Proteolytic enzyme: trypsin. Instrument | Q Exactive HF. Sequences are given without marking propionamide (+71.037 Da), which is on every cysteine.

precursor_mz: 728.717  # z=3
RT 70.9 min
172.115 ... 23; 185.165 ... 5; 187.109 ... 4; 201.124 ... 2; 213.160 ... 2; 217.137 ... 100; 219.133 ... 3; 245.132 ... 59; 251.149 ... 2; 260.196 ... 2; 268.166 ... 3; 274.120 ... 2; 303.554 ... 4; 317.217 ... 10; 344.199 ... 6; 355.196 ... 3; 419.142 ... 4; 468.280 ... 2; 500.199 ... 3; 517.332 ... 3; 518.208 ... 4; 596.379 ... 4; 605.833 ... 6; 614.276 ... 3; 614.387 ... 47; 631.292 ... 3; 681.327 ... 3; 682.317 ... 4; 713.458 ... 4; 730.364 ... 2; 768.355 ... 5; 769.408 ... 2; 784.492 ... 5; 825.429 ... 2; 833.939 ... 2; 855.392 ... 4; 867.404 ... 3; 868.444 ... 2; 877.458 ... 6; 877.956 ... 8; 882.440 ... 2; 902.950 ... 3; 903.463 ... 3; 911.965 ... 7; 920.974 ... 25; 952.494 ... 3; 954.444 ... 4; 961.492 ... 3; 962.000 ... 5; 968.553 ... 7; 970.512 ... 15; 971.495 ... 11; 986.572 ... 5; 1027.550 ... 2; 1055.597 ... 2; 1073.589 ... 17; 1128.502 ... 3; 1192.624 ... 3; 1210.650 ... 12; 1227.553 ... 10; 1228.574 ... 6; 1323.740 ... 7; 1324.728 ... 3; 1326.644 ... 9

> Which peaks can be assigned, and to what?
217.137 = a2, 245.132 = b2, 614.387 = y6, 920.974 = y17^2+, 1073.589 = y10, 970.512 = y18^2+, 1210.650 = y11, 317.217 = y3, 877.956 = y16^2+ isotope, 911.965 = y17-H2O^2+, 968.553 = y9-H2O, 1323.740 = y12, 344.199 = b3, 877.458 = y16^2+, 605.833 = y11^2+, 962.000 = y18-NH3^2+, 986.572 = y9, 784.492 = y8, 185.165 = internal-LV-CO, 419.142 = internal-SSED, 187.109 = internal-VS, 713.458 = y7, 596.379 = y6-H2O, 517.332 = y5, 961.492 = y18-H2O^2+, 268.166 = internal-AVP, 355.196 = internal-AVPS, 868.444 = y16-H2O^2+, 213.160 = internal-LV, 833.939 = y15^2+, 201.124 = internal-SL, 825.429 = y15-NH3^2+, 1055.597 = y10-H2O, 468.280 = internal-PSLGL, 769.408 = y14^2+, 274.120 = internal-W[Oxidation]A, 251.149 = internal-LH, 260.196 = y2

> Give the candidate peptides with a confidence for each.
MLVSSEDVLHSW[Oxidation]AVPSLGLK
Certainty: good

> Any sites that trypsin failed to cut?
The peptide contains none.

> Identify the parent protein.
Cytochrome c oxidase subunit 2 (MT-CO2, P68530), residues 152 to 171 (not unique: other genes encoding it, 4).